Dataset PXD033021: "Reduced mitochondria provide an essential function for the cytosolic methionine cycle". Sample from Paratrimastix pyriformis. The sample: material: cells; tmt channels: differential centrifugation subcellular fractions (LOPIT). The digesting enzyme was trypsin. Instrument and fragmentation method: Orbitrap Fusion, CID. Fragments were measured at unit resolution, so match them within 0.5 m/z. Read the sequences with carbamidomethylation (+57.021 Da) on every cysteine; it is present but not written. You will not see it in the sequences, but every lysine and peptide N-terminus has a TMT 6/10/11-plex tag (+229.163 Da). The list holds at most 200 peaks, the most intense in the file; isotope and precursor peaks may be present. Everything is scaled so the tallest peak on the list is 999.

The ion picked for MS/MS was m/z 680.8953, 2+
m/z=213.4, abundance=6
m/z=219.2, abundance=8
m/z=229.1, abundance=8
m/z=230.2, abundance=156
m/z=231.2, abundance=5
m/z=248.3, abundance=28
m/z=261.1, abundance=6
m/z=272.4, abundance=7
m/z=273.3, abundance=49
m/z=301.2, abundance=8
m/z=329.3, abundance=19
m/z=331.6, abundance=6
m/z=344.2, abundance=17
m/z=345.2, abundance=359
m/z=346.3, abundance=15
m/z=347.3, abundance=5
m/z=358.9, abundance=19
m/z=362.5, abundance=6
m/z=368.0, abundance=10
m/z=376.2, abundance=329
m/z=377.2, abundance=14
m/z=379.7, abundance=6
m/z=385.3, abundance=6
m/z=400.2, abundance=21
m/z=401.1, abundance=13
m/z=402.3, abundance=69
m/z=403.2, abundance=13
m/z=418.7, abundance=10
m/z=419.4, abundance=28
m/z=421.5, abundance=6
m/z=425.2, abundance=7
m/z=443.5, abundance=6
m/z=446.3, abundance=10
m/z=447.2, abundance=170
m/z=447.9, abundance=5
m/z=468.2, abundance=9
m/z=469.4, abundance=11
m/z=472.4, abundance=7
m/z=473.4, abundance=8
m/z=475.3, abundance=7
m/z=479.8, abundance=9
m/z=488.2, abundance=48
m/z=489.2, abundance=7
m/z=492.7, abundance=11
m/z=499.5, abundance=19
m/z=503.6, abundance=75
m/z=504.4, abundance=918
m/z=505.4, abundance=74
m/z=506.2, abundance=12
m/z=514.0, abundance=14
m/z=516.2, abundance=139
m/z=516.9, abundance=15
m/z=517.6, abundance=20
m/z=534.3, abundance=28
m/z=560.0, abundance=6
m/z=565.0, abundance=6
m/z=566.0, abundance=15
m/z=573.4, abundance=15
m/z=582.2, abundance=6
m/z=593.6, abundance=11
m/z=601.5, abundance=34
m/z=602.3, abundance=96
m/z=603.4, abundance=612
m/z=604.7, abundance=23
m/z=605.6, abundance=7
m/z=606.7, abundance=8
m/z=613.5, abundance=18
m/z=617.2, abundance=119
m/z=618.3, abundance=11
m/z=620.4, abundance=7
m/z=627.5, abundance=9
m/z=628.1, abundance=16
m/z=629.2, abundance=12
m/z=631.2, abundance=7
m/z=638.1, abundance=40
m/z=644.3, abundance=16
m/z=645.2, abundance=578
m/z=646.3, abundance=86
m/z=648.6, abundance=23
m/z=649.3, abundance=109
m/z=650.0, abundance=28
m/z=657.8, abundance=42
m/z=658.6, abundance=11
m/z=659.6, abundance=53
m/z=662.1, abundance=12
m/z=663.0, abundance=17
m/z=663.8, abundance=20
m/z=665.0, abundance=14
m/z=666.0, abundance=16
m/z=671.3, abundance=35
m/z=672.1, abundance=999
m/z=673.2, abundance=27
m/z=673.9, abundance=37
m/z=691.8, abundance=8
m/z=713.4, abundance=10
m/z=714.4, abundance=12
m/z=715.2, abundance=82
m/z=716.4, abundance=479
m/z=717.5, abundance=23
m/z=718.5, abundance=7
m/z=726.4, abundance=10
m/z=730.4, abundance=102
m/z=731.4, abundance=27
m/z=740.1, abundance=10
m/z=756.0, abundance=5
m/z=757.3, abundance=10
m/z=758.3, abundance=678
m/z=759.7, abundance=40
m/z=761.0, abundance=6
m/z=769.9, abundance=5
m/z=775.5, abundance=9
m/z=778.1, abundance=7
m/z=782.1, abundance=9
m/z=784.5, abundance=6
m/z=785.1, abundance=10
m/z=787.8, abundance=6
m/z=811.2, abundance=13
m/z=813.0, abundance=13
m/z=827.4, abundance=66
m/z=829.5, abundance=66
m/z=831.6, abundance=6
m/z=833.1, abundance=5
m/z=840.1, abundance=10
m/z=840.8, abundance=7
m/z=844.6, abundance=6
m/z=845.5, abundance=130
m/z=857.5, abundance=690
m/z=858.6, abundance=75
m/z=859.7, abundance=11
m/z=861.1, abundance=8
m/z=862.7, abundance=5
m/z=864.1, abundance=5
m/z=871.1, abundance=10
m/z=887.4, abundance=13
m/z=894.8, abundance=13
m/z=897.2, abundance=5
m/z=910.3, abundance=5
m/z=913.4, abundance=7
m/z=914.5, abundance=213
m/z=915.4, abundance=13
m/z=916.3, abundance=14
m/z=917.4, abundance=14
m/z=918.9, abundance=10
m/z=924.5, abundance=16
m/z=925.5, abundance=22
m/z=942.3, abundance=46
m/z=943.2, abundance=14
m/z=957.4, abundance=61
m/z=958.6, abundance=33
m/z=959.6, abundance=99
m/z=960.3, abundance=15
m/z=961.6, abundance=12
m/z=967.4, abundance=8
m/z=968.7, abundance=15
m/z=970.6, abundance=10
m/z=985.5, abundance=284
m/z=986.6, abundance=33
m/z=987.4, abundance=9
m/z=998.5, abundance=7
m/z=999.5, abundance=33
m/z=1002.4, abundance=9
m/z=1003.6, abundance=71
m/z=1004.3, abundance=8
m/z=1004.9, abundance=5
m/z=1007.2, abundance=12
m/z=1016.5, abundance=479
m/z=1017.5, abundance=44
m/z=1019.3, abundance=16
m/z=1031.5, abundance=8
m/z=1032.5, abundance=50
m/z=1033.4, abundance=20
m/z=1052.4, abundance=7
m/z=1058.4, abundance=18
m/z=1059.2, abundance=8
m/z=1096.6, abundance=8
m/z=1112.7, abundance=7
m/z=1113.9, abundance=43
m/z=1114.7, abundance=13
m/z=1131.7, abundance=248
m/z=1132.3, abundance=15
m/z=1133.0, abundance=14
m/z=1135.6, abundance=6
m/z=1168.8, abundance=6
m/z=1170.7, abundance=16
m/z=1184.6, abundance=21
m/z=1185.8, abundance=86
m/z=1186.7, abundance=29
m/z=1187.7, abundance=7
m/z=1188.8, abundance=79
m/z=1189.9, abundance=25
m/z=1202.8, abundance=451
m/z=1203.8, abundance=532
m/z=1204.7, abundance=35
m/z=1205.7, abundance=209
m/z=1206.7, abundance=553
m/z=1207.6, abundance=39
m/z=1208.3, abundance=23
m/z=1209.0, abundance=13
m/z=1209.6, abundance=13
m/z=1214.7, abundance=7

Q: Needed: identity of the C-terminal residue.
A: Residue: lysine (K).

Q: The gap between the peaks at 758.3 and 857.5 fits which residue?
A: It works out to 99.2, which fits valine (V) (residue mass 99.1).

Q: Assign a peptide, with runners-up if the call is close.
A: DGNELVGAK
Match confidence: very strong
Other possibilities: none found

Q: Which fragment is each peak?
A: {"376.2": "y1", "447.2": "y2", "504.4": "y3", "603.4": "y4", "716.4": "y5", "845.5": "y6", "959.6": "y7", "1016.5": "y8", "345.2": "b1", "516.2": "b3", "645.2": "b4", "758.3": "b5", "857.5": "b6", "914.5": "b7", "985.5": "b8", "827.4": "y6-H2O", "999.5": "y8-NH3", "488.2": "a3", "617.2": "a4", "730.4": "a5", "672.1": "parent-H2O^2", "377.2": "y1 isotope", "505.4": "y3 isotope", "646.3": "b4 isotope", "717.5": "y5 isotope", "858.6": "b6 isotope", "915.4": "b7 isotope", "986.6": "b8 isotope", "1017.5": "y8 isotope"}